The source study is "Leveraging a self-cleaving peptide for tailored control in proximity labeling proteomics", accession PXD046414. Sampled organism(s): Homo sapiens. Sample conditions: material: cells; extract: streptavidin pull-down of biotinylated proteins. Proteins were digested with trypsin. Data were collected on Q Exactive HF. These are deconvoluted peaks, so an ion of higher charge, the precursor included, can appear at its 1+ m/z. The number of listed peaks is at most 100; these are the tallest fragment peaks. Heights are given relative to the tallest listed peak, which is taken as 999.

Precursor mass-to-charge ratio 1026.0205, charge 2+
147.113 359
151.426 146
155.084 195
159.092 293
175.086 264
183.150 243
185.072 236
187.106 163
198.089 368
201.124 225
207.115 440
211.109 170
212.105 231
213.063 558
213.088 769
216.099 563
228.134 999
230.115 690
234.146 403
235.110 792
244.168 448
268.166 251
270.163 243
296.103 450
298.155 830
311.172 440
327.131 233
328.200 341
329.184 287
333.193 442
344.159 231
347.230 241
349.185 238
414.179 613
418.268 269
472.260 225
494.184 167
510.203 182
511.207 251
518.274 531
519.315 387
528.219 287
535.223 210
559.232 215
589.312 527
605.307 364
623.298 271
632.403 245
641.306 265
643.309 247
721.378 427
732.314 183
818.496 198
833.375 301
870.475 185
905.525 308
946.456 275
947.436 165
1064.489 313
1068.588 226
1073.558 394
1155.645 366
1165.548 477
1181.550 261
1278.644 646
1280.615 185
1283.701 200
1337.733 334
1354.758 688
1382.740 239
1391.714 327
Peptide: YAISSQM[Oxidation]VSYSSVLTAISK
Probability: 99%
Alternatives: nothing close
Modifications: oxidation on M7 | Elemental formula: C90H147N21O31S | Calculated mass: 2050.0293 Da | Error: -1.4 ppm | Matched intensity: 18% | Observed mass: 2050.026 Da | Residues whose order the peaks leave open: Y1-A2, I3-V8, S12-V13
Assignments: y1 (147.113) | y2 (234.146) | y3 (347.230) | y4 (418.268) | y5 (519.315) | y6 (632.403) | y8 (818.496) | y9 (905.525) | y10 (1068.588) | y11 (1155.645) | b2 (235.110) | y13-CH4SO (1337.733) | a2 (207.115)